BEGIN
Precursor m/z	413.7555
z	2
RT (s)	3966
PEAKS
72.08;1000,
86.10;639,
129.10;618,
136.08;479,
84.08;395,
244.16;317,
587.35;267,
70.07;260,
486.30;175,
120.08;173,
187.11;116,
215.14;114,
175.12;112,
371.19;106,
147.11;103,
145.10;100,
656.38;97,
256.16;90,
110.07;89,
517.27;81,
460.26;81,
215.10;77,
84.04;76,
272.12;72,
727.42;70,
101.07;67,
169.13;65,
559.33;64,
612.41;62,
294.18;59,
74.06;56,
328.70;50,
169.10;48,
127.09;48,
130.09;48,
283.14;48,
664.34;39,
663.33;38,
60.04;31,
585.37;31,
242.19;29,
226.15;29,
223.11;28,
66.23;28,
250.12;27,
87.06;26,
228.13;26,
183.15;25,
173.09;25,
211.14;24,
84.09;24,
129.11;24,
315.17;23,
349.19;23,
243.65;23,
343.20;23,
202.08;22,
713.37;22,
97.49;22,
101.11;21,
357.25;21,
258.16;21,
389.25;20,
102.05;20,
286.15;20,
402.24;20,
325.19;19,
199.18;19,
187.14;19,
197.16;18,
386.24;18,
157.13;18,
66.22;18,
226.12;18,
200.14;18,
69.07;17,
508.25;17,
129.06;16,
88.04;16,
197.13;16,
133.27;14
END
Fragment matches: 72.08 = immonium V | 86.10 = immonium L/I | 129.10 = y1-18 | 84.08 = immonium K-17 | 244.16 = y2 | 70.07 = immonium P | 187.11 = a2 | 371.19 = b4 | 147.11 = y1 | 256.16 = internal GVV | 215.10 = b2 | 272.12 = b3 | 727.42 = y7 | 612.41 = y6 | 130.09 = y1-17 | 226.15 = y2-18 | 343.20 = a4 | 101.11 = immonium K | 357.25 = y3 | 88.04 = immonium D
Best candidate: VDGVVIPK
Probability correct: 0.99
Elemental formula: C38H67N9O11; Error: +0.5 ppm; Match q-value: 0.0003; Taxon: Saccharomyces cerevisiae; Residues the ladder does not order: none

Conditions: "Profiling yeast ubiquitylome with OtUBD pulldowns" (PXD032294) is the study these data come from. The biological source of the sample is Saccharomyces cerevisiae. Yeast grown in YPD to mid-log phase and lysed by cryogrinding with NEM. Lysate was native or urea-denatured, then pulled down with OtUBD or control resin and eluted with glycine pH 2.5. Proteins were MMTS-alkylated, trypsin-digested and analysed by LC-MS/MS on a Q Exactive. Sample conditions: material: whole cell lysate, affinity pulldown eluate; medium: YPD; time: mid-exponential phase. Proteins were proteolysed with trypsin. Instrument = Q Exactive.